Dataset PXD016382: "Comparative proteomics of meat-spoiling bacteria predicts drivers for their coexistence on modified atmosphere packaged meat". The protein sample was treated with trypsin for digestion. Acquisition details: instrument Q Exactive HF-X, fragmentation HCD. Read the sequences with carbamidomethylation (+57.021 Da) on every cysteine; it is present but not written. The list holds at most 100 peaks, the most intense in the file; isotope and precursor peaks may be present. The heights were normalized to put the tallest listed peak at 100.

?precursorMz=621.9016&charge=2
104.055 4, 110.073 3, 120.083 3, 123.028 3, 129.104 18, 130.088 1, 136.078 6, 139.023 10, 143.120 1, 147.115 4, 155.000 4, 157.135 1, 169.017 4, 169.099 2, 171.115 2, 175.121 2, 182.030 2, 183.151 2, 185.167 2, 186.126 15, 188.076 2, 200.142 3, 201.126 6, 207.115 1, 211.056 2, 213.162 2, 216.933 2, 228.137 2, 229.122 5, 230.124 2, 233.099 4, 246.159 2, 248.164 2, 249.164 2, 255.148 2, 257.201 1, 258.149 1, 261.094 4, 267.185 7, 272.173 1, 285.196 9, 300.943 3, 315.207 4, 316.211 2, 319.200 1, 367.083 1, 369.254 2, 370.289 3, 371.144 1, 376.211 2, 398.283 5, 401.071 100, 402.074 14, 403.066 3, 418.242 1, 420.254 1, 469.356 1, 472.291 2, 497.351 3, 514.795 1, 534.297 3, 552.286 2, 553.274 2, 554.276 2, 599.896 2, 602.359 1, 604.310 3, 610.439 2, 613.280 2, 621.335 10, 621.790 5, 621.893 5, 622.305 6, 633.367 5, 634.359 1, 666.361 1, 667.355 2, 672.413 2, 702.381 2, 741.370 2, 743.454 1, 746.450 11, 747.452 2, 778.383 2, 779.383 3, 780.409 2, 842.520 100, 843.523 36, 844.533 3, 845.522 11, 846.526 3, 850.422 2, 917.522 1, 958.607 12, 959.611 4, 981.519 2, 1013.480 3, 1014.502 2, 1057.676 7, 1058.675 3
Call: GKVLVIVNTATK (0.99)
Modifications: none; Chemical formula: C56H103N15O16; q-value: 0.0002; Source protein: Glutathione peroxidase (RAK27_12795, A0AAW9JW64); Protein positions: 23-34; Taxon: Carnobacterium maltaromaticum; Observed mass: 1241.789 Da; Stretches of unproven order: G1-K2
Annotation: y1-18 = 129.104 | b2 = 186.126 | y9 = 958.607 | y7 = 746.450 | y8 = 845.522 | b3 = 285.196 | y10 = 1057.676 | b3-18 = 267.185 | y6 = 633.367 | b4 = 398.283 | y1 = 147.115 | y9 M+1 = 959.611 | b5 = 497.351 | y8 M+1 = 846.526 | y5 = 534.297 | y10 M+1 = 1058.675 | a4 = 370.289 | y7 M+1 = 747.452 | y2 = 248.164 | b6 = 610.439 | b2-17 = 169.099 | a5 = 469.356 | y1-17 = 130.088 | y3 = 319.200 | a3 = 257.201 | y4 = 420.254